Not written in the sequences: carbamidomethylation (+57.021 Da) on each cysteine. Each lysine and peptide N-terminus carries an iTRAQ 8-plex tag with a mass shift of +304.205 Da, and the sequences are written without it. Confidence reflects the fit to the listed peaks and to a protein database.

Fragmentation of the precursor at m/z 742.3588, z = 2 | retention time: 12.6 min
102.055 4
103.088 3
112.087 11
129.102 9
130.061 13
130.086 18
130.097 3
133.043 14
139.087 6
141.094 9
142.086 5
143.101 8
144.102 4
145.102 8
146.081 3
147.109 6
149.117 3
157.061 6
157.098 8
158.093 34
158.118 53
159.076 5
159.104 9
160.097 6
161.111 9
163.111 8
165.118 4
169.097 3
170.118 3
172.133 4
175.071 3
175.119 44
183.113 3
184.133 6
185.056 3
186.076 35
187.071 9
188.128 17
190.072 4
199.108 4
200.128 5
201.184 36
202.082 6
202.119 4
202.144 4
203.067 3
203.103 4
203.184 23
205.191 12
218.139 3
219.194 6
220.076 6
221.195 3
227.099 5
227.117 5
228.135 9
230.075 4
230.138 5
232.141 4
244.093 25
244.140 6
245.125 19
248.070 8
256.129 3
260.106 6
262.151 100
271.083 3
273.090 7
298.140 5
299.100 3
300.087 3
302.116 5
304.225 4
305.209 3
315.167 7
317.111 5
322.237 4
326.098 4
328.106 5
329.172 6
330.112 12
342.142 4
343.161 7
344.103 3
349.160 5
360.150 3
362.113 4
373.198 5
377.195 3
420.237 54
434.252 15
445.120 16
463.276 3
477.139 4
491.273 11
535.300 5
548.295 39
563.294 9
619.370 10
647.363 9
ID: DAGVVCSNDSR (high, 99%)
Molecular formula: C51[13C]7H98N19[15N]O23S
Monoisotopic mass: 1482.7040 Da
Mass error: -0.6 ppm
Matched intensity: 39%
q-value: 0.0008
Protein match: Galectin-3-binding protein (Lgals3bp, O70513)
Peak identities:
* 112.09 = R-17 immonium
* 133.04 = C(cam) immonium
* 158.09 = y1-17
* 175.12 = y1
* 228.14 = int(AGV)
* 244.14 = y2-18
* 245.13 = y2-17
* 262.15 = y2
* 299.10 = int(SND-18)
* 305.21 = whole tag
* 317.11 = int(SND)
* 344.10 = int(CSN-18)
* 360.15 = y3-17
* 362.11 = int(CSN)
* 420.24 = b1
* 463.28 = a2
* 477.14 = int(CSND)
* 491.27 = b2
* 548.30 = b3
* 619.37 = a4
* 647.36 = b4

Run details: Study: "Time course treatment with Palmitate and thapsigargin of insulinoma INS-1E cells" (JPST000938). In terms of species, the sample is from Rattus rattus. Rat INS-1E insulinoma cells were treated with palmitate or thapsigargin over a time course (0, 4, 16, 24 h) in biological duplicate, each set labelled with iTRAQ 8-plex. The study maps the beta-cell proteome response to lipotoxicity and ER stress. Proteins digested, iTRAQ 8-plex labelled, pooled, fractionated by liquid chromatography (fractions each run separately), analysed by LC-MS/MS on LTQ Orbitrap Velos. The sample: material: INS-1E insulinoma cells; strain: INS-1E. Digestion enzyme: trypsin. Fragmentation was carried out by HCD, with LTQ Orbitrap Velos as the instrument.